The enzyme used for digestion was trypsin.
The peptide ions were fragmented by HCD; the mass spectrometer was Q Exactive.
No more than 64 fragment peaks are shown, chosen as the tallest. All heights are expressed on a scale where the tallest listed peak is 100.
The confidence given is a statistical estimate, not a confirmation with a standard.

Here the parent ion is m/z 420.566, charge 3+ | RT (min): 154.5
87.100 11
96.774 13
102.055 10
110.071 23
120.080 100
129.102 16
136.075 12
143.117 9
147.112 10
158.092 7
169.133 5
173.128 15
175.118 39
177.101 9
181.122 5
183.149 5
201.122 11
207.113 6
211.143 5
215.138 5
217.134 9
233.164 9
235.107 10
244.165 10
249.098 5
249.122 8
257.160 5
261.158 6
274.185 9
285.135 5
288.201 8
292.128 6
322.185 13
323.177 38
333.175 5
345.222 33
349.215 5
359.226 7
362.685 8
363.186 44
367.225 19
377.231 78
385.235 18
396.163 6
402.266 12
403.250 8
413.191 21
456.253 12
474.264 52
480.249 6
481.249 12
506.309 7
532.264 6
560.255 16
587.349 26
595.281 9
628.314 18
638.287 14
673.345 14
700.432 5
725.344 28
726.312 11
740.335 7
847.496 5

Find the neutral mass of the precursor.
Neutral mass = 3 × (m/z − 1.00728) = 1258.676 Da.

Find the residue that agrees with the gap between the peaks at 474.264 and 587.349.
They sit 113.085 apart, and that matches leucine or isoleucine (L/I) (residue mass 113.084).

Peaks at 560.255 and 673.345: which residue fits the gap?
Observed 113.090, residue mass 113.084, matched to leucine or isoleucine (L/I).

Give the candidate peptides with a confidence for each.
FQHFLLEAVR
Probability: 99%

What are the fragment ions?
E immonium at 102.055; H immonium at 110.071; F immonium at 120.080; y(1)-NH3 at 158.092; y(1) at 175.118; y(2)-NH3 at 257.160; y(2) at 274.185; y(3) at 345.222; b(3)-NH3 at 396.163; b(3) at 413.191; y(4)-H2O at 456.253; y(4) at 474.264; a(4) at 532.264; b(4) at 560.255; y(5) at 587.349; b(5) at 673.345; y(6) at 700.432; y(7) at 847.496

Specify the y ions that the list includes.
y1, y2, y3, y4, y5, y6 and y7.